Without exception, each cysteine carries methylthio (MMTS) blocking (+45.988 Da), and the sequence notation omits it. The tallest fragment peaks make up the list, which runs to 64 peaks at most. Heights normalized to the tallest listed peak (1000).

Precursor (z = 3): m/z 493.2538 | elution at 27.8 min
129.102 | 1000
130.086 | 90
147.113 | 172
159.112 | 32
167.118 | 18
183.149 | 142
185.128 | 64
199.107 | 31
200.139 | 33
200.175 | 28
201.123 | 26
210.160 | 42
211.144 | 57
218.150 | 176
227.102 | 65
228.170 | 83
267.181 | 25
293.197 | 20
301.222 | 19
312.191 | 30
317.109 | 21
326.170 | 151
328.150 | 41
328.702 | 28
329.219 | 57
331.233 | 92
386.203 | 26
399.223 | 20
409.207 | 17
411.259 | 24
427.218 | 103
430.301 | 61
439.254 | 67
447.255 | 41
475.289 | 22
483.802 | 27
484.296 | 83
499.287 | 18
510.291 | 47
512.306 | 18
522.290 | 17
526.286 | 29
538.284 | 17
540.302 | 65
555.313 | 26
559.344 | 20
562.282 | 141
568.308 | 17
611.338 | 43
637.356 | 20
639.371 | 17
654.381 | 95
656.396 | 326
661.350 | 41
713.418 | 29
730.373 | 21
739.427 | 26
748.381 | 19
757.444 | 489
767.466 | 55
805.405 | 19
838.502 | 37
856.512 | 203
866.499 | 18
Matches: {"KQELSSGSVDSNVK": "90%"}
Elemental formula: C60H104N18O25 | Precursor error: -1.6 ppm | Cleavages seen: 8 of 13 | Protein: V-type proton ATPase subunit G (AXG93_1988s1240, A0A176VVJ0) | Protein positions: 57-70 | Measured neutral mass: 1476.740 Da | Stretches of unproven order: K1-E3, S11-V13
Ion assignments:
129.102 | 1000 (y1-H2O)
130.086 | 90 (y1-NH3)
147.113 | 172 (y1)
159.112 | 32 (?)
167.118 | 18 (?)
183.149 | 142 (?)
185.128 | 64 (?)
199.107 | 31 (?)
200.139 | 33 (?)
200.175 | 28 (?)
201.123 | 26 (?)
210.160 | 42 (?)
211.144 | 57 (?)
218.150 | 176 (?)
227.102 | 65 (?)
228.170 | 83 (?)
267.181 | 25 (?)
293.197 | 20 (?)
301.222 | 19 (?)
312.191 | 30 (?)
317.109 | 21 (?)
326.170 | 151 (?)
328.150 | 41 (?)
328.702 | 28 (?)
329.219 | 57 (?)
331.233 | 92 (?)
386.203 | 26 (b3)
399.223 | 20 (?)
409.207 | 17 (b8(2+))
411.259 | 24 (?)
427.218 | 103 (?)
430.301 | 61 (?)
439.254 | 67 (?)
447.255 | 41 (y4)
475.289 | 22 (?)
483.802 | 27 (?)
484.296 | 83 (?)
499.287 | 18 (b4)
510.291 | 47 (?)
512.306 | 18 (?)
522.290 | 17 (?)
526.286 | 29 (?)
538.284 | 17 (?)
540.302 | 65 (?)
555.313 | 26 (?)
559.344 | 20 (?)
562.282 | 141 (y5)
568.308 | 17 (b5-H2O)
611.338 | 43 (?)
637.356 | 20 (?)
639.371 | 17 (?)
654.381 | 95 (?)
656.396 | 326 (?)
661.350 | 41 (y6)
713.418 | 29 (?)
730.373 | 21 (b7)
739.427 | 26 (?)
748.381 | 19 (y7)
757.444 | 489 (?)
767.466 | 55 (?)
805.405 | 19 (y8)
838.502 | 37 (?)
856.512 | 203 (?)
866.499 | 18 (?)
Looks chimeric with: KVTPEVIAK, charge 2, m/z 492.81; its peaks: y2 218.150, b2 228.170, b3 329.219, y3 331.233, y4 430.301, b5 555.313, y5 559.344, b6 654.381, y6 656.396, y7 757.444, b7 767.466, b8 838.502, y8 856.512

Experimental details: The sample analysed here came from Marchantia polymorpha. Digestion of the proteins employed trypsin. Instrument = Orbitrap Exploris 480; fragmentation = HCD.